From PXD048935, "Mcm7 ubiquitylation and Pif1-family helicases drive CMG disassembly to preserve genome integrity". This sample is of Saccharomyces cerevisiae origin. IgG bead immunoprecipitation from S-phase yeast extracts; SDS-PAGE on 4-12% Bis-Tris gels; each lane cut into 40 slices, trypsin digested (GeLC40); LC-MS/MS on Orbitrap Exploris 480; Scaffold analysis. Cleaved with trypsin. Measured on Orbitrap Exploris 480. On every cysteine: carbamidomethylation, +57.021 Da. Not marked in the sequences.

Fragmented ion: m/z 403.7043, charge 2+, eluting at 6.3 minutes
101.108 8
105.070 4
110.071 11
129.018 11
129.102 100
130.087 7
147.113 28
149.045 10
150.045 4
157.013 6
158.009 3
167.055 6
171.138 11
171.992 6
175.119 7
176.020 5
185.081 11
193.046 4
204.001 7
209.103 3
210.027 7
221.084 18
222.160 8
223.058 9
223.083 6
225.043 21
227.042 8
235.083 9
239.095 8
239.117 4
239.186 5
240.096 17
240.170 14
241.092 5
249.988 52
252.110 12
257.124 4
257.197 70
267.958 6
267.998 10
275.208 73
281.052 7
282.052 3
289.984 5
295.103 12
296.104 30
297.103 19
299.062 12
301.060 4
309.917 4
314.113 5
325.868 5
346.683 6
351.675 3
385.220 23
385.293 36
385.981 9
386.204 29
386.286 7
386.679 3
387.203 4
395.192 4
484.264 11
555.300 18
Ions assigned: y1 +R at 175.12, y4 +HTA at 484.26, y5 +A at 555.30, y6++ +H at 346.68, b2 +NH at 252.11, b2-NH3 at 235.08, precursor-NH3++ at 395.19, immonium H at 110.07
Rank 1: NHAHTAR [55%]
Observed mass: 805.394 Da